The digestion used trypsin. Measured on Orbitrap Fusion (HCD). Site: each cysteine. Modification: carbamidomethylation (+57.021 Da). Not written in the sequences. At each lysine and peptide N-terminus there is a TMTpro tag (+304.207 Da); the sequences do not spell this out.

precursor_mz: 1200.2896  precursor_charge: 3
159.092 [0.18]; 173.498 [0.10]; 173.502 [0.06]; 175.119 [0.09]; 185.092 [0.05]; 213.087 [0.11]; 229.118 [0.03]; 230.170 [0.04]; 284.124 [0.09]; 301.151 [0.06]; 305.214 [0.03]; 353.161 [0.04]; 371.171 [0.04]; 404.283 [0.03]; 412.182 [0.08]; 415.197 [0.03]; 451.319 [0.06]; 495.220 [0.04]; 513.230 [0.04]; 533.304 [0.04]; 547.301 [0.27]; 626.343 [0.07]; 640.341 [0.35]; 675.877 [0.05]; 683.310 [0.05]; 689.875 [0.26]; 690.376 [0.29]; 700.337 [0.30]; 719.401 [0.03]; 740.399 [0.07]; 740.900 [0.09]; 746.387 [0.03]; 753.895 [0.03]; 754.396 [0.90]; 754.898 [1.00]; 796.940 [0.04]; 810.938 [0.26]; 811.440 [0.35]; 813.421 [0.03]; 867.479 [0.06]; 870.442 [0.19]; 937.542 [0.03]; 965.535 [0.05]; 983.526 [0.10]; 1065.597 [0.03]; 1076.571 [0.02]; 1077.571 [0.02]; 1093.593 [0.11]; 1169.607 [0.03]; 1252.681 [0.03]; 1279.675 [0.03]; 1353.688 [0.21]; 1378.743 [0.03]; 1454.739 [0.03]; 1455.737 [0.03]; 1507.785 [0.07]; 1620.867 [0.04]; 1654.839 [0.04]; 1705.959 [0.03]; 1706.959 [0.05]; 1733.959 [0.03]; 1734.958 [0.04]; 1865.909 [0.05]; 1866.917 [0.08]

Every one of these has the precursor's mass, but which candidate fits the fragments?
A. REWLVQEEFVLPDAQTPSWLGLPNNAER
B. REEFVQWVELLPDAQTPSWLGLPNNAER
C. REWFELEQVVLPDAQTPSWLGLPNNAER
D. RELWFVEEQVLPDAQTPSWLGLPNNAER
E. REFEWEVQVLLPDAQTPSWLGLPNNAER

Choice B, REEFVQWVELLPDAQTPSWLGLPNNAER. Compare the matched b and y ions: 13 for A, 23 for B, 13 for C, 13 for D and 15 for E.

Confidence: 0.99
Fragment annotation: 754.90 b9++ iso1, 754.40 b9++, 640.34 b7++, 811.44 b10++ iso1, 700.34 y6+, 690.38 b8++ iso1, 547.30 b6++, 689.88 b8++, 810.94 b10++, 1353.69 y12+, 870.44 y8+, 159.09 Imm-W, 213.09 internal PD, 1093.59 b6+, 983.53 y9+, 284.12 internal PDA, 175.12 y1+, 1866.92 y17+ iso1, 412.18 internal PDAQ, 1507.79 b9+, 867.48 b11++, 301.15 internal AQT, 185.09 internal PS, 1865.91 y17+, 683.31 y6-NH3+, 965.54 b5+, 1706.96 a11+ iso1, 371.17 internal PSW, 1620.87 b10+, 1734.96 b11+ iso1, 513.23 internal PDAQT, 353.16 internal PSW-H2O, 305.21 whole tag, 1705.96 a11+, 415.20 internal WVE, 229.12 internal VE, 813.42 y7+, 1455.74 y13+ iso1, 1279.68 b7+, 1454.74 y13+, 1378.74 b8+, 1065.60 a6+, 937.54 a5+, 1169.61 y10+, 719.40 b3+, 1733.96 b11+, 1077.57 b6-NH3+ iso1, 1076.57 b6-NH3+